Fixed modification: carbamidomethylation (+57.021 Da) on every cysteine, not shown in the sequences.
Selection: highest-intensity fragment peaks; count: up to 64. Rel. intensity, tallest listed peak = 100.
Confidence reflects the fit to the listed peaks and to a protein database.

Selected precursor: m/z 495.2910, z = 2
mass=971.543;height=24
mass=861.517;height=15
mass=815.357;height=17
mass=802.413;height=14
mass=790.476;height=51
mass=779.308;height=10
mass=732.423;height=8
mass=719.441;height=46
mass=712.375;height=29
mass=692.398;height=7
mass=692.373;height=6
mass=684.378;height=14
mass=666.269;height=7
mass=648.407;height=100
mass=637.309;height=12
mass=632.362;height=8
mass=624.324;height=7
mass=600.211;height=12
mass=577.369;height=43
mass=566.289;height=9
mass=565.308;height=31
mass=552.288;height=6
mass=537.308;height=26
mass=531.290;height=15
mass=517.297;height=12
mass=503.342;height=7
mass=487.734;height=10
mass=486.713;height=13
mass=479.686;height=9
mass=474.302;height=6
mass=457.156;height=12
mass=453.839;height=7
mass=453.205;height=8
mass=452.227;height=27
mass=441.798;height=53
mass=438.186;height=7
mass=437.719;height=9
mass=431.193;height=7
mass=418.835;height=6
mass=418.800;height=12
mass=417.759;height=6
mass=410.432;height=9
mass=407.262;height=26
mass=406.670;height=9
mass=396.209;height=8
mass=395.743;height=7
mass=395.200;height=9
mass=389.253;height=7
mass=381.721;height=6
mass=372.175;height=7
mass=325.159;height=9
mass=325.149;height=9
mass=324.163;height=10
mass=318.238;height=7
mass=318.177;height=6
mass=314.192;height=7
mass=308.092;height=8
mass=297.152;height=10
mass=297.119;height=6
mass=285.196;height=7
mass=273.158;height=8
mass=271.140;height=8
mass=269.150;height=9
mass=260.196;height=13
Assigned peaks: {"260.196": "y2+", "407.262": "y3+", "577.369": "y5+", "648.407": "y6+", "719.441": "y7+", "790.476": "y8+", "395.743": "y8++", "861.517": "y9+", "271.140": "b3+", "389.253": "y3-H2O+", "324.163": "b4-H2O+", "325.149": "b4-NH3+", "395.200": "b5-H2O+", "452.227": "b6-H2O+", "453.205": "b6-NH3+", "565.308": "b7-H2O+", "566.289": "b7-NH3+", "712.375": "b8-H2O+"}
Suggested sequence: QAAAAGIFLK
Confidence in the match: 0.99
PTMs: none
Formula: C46H76N12O12
Bond coverage: 7 of 9
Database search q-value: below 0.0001
Protein: Fructose-2,6-bisphosphatase TIGAR (TIGAR, Q1JQA7)
Protein positions: 38-47
Observed mass: 988.567 Da
Residues whose order the peaks leave open: G6-I7, L9-K10

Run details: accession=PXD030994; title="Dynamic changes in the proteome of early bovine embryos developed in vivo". The sample was prepared from Bos taurus. The peptides result from digestion with trypsin. Source instrument: timsTOF Pro.